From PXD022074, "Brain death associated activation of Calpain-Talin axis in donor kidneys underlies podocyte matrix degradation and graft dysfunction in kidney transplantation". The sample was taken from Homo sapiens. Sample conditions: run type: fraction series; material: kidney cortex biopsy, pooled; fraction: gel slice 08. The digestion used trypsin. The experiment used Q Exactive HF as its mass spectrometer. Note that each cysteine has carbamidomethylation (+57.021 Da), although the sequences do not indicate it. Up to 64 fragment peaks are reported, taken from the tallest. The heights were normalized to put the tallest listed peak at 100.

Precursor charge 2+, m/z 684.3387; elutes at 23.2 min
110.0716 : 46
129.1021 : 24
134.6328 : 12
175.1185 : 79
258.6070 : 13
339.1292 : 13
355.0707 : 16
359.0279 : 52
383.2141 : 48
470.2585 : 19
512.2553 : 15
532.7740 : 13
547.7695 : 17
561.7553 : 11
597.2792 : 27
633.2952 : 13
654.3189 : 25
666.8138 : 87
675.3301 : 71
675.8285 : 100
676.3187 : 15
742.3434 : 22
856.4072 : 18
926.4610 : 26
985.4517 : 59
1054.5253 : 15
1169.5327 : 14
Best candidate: [+42.0106]-RDQALTEEHAR, 0.85
Modified residues: acetylation on the N-terminus; Mass error: +2.9 ppm; Intensity explained: 63%; Measured neutral mass: 1366.663 Da; Order not shown by the fragments: A4-L5, T6-E7
Fragment assignments: imm. H at 110.0716, y1 at 175.1185, y3 at 383.2141, y4 at 512.2553, b9^2 at 561.7553, b10^2 at 597.2792, p-H2O^2 at 675.3301, p-NH3^2 at 675.8285, y6 at 742.3434, b7 at 856.4072, y8 at 926.4610, b8 at 985.4517, y9 at 1054.5253, y10 at 1169.5327